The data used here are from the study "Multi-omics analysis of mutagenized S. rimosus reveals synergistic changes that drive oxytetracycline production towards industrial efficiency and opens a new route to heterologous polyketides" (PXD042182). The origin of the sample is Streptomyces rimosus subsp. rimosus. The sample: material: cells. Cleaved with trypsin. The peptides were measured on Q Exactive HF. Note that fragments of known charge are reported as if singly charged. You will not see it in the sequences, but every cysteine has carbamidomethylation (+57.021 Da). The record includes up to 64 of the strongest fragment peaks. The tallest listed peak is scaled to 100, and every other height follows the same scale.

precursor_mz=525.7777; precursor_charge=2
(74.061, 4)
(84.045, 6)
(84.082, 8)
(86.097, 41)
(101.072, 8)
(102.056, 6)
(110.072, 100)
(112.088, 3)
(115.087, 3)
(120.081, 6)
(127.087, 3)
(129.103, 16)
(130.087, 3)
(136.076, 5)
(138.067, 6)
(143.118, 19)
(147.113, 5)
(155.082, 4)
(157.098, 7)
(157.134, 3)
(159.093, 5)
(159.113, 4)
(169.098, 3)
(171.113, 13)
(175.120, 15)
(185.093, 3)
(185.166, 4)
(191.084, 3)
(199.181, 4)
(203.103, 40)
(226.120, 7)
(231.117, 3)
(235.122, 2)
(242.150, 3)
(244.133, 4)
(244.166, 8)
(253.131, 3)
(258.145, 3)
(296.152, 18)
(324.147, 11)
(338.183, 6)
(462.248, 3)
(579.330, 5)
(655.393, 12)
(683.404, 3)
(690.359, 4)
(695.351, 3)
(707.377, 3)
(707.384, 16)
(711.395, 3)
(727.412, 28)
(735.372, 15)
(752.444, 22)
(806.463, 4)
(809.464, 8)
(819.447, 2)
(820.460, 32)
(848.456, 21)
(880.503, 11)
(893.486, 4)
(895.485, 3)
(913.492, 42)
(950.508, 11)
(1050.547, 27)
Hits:
* HWSRPALPS (99%)
Monoisotopic mass: 1049.5407 Da | From protein: Catalase (katE, A0ABY3ZCM1) | Species: Streptomyces rimosus | Precursor neutral mass: 1049.541 Da
Annotated peaks: 86.097 [Imm-L/I] | 110.072 [Imm-H] | 112.088 [Imm-R-NH3] | 159.093 [Imm-W] | 169.098 [internal PA] | 185.093 [y2-H2O] | 203.103 [y2] | 296.152 [a2] | 324.147 [b2] | 707.377 [a6] | 727.412 [y7] | 735.372 [b6] | 820.460 [a7] | 848.456 [b7] | 895.485 [y8-H2O] | 913.492 [y8] | 1050.547 [prec]